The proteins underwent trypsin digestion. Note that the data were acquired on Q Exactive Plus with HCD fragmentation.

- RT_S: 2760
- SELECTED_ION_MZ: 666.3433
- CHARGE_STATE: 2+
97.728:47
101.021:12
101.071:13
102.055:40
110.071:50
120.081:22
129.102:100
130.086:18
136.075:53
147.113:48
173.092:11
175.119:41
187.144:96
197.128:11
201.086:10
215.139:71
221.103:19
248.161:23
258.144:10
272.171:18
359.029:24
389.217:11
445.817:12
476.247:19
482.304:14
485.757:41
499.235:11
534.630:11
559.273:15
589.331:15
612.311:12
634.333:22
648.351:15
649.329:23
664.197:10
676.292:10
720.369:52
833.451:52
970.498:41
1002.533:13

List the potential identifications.
TIM[Oxidation]HLMINNTK (0.99)

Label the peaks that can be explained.
* 110.071 = Imm-H
* 129.102 = y_1-18
* 130.086 = y_1-17
* 147.113 = y_1
* 187.144 = a_2
* 197.128 = b_2-18
* 215.139 = b_2
* 248.161 = y_2
* 476.247 = y_4
* 485.757 = y_8^2+
* 499.235 = b_4
* 559.273 = y_9^2+
* 589.331 = y_5
* 612.311 = b_5
* 720.369 = y_6
* 833.451 = y_7
* 970.498 = b_8